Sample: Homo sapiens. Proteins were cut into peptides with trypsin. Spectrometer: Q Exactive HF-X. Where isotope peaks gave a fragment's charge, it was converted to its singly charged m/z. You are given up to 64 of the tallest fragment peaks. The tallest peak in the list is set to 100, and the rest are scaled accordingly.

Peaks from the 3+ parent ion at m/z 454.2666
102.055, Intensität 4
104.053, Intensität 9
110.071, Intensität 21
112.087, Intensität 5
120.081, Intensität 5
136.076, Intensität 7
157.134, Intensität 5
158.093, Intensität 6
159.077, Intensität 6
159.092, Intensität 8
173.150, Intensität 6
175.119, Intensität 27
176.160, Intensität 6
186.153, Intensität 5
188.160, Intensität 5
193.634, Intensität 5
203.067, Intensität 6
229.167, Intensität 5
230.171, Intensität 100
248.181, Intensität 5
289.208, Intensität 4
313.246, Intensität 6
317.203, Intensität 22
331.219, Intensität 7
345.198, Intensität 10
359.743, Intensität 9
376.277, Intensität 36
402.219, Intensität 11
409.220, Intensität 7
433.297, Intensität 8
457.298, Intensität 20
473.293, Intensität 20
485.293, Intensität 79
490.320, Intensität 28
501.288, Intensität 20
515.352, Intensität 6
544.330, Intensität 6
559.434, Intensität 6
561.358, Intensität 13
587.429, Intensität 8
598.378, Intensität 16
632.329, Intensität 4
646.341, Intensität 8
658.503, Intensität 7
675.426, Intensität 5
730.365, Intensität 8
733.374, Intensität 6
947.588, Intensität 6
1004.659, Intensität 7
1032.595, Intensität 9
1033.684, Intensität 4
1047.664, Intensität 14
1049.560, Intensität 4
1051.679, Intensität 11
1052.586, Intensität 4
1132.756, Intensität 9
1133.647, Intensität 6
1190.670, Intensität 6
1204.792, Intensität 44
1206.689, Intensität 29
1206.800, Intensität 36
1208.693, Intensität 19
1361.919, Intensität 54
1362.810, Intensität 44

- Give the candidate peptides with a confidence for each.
  (tmt)-SPALSDANK(tmt) (confidence 99%)

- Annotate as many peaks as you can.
  230.171 [whole tag], 289.208 [a_1], 317.203 [b_1], 376.277 [y_1], 457.298 [a_3], 473.293 [y_2-NH3], 485.293 [b_3], 490.320 [y_2], 544.330 [y_3-NH3], 561.358 [y_3], 598.378 [b_4]

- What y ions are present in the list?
  y1, y2 and y3.

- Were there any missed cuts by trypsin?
  The peptide contains none.

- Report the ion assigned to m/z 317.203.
  m/z 317.203 is assigned as b_1, that is, the first residue (S), charge 1+.